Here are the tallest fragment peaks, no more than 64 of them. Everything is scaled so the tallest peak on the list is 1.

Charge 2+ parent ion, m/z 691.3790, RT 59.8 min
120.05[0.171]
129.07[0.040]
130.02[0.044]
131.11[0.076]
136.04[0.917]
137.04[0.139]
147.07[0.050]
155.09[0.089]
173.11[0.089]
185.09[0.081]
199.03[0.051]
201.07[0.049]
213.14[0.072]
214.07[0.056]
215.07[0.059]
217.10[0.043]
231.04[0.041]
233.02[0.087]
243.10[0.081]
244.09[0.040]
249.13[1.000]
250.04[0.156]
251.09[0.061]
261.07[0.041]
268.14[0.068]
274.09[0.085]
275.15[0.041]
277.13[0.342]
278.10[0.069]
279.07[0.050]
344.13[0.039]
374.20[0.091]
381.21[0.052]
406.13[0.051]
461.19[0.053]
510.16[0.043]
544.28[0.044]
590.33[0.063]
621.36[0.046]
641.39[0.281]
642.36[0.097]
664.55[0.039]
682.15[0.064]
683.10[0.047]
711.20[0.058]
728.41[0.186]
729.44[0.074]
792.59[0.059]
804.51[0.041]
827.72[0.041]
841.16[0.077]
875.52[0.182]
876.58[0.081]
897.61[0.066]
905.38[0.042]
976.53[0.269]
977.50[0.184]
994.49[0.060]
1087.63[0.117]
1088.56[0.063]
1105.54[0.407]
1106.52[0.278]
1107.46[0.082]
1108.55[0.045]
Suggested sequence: YLETFSPYLLK[Label:13C(6)15N(2)] (99%)
Molecular formula: C62[13C]6H100N10[15N]2O18 | Theoretical neutral mass: 1380.7421 Da | Precursor mass error: +1.0 ppm | Share of listed intensity explained: 52% | Cleavages seen: 9 of 10 | Species: Saccharomyces cerevisiae | Order not shown by the fragments: Y1-L2
Assignments:
120.05[0.171] = imm. F
129.07[0.040] = unknown
130.02[0.044] = unknown
131.11[0.076] = unknown
136.04[0.917] = unknown
137.04[0.139] = unknown
147.07[0.050] = unknown
155.09[0.089] = y1
173.11[0.089] = unknown
185.09[0.081] = unknown
199.03[0.051] = unknown
201.07[0.049] = unknown
213.14[0.072] = unknown
214.07[0.056] = unknown
215.07[0.059] = unknown
217.10[0.043] = unknown
231.04[0.041] = unknown
233.02[0.087] = unknown
243.10[0.081] = unknown
244.09[0.040] = unknown
249.13[1.000] = a2
250.04[0.156] = unknown
251.09[0.061] = unknown
261.07[0.041] = unknown
268.14[0.068] = y2
274.09[0.085] = unknown
275.15[0.041] = unknown
277.13[0.342] = b2
278.10[0.069] = unknown
279.07[0.050] = unknown
344.13[0.039] = unknown
374.20[0.091] = unknown
381.21[0.052] = y3
406.13[0.051] = b3
461.19[0.053] = unknown
510.16[0.043] = unknown
544.28[0.044] = y4
590.33[0.063] = unknown
621.36[0.046] = unknown
641.39[0.281] = y5
642.36[0.097] = y5 M+1
664.55[0.039] = unknown
682.15[0.064] = unknown
683.10[0.047] = unknown
711.20[0.058] = unknown
728.41[0.186] = y6
729.44[0.074] = y6 M+1
792.59[0.059] = unknown
804.51[0.041] = unknown
827.72[0.041] = unknown
841.16[0.077] = unknown
875.52[0.182] = y7
876.58[0.081] = y7 M+1
897.61[0.066] = unknown
905.38[0.042] = unknown
976.53[0.269] = y8
977.50[0.184] = y8 M+1
994.49[0.060] = unknown
1087.63[0.117] = y9-H2O
1088.56[0.063] = unknown
1105.54[0.407] = y9
1106.52[0.278] = y9 M+1
1107.46[0.082] = unknown
1108.55[0.045] = unknown

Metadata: Species of origin: Saccharomyces cerevisiae. Experimental condition: material: chromatin fraction. Proteolysis: trypsin. The measurements used Orbitrap Fusion as the mass spectrometer and HCD for fragmentation. Low-resolution MS/MS; allow 0.5 m/z on fragment masses.